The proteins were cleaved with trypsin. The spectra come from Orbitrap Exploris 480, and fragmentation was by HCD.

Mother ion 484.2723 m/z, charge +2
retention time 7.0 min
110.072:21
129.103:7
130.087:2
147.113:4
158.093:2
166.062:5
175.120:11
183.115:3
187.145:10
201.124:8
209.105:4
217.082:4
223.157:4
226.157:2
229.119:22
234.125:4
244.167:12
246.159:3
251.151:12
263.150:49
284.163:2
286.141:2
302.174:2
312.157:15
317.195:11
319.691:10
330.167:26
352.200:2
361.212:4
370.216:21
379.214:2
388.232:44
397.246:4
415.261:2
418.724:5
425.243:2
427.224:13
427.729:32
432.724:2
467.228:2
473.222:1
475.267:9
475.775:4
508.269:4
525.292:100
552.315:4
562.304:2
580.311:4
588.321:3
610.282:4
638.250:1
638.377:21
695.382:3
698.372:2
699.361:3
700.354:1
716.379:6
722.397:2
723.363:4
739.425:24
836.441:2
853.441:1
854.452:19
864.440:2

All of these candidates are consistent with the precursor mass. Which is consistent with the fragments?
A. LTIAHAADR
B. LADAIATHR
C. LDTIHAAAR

LDTIHAAAR, listed as C.

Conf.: confident
Fragment ions:
110.072  immonium H
158.093  y1-NH3
175.120  y1
201.124  a2
209.105  int HA
217.082  int DT
223.157  int IH-CO
229.119  b2
246.159  y2
251.151  int IH
263.150  y5++
302.174  a3
312.157  b3-H2O
317.195  y3
319.691  y6++
330.167  b3
352.200  int TIH
361.212  y7-H2O++
370.216  y7++
388.232  y4
418.724  y8-H2O++
425.243  b4-H2O
427.729  y8++
467.228  int DTIH
475.267  precursor-H2O++
508.269  y5-NH3
525.292  y5
552.315  a5
562.304  b5-H2O
580.311  b5
638.377  y6
739.425  y7
836.441  y8-H2O
854.452  y8